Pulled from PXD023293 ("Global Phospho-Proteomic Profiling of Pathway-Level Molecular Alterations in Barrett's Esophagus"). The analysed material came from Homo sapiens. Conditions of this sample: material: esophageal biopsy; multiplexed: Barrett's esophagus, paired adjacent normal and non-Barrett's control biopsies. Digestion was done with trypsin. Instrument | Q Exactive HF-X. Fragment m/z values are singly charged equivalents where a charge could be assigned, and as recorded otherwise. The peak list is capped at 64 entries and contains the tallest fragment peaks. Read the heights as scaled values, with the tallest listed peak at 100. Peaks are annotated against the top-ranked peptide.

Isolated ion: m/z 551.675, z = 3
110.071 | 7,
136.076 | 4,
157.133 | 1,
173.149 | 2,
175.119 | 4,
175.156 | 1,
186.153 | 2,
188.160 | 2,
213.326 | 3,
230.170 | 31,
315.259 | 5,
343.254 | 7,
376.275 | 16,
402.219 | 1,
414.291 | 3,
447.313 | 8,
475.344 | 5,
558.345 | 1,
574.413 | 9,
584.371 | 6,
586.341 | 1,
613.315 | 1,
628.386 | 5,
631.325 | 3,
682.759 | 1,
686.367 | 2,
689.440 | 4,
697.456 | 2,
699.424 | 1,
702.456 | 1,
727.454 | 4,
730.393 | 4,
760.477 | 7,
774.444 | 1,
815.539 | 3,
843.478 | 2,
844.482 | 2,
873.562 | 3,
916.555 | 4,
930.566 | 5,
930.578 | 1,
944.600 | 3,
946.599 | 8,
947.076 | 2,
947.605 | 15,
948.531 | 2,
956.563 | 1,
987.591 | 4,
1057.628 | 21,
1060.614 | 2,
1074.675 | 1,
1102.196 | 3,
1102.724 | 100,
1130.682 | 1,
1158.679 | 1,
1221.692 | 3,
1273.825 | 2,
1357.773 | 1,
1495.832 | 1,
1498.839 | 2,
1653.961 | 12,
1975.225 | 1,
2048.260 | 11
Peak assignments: 230.17 intact tag, 376.28 y1, 447.31 y2, 110.07 imm H, 584.37 y3, 730.39 b5, 631.33 b4, 843.48 b6, 697.46 y4, 613.32 b4-H2O, 956.56 b7, 402.22 b2
Peptide: [TMT6plex]-GDQTVLILHAK[TMT6plex]
Confidence: 0.90
Modifications: a TMT 6/10/11-plex tag on the N-terminus and a TMT 6/10/11-plex tag on K11
Chemical formula: C69[13C]8H131N17[15N]2O20
Theoretical neutral mass: 1652.0027 Da
Backbone bonds with an ion: 8 of 10
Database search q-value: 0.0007
Protein match: Recombining binding protein suppressor of hairless (RBPJ, Q06330)
Organism: Homo sapiens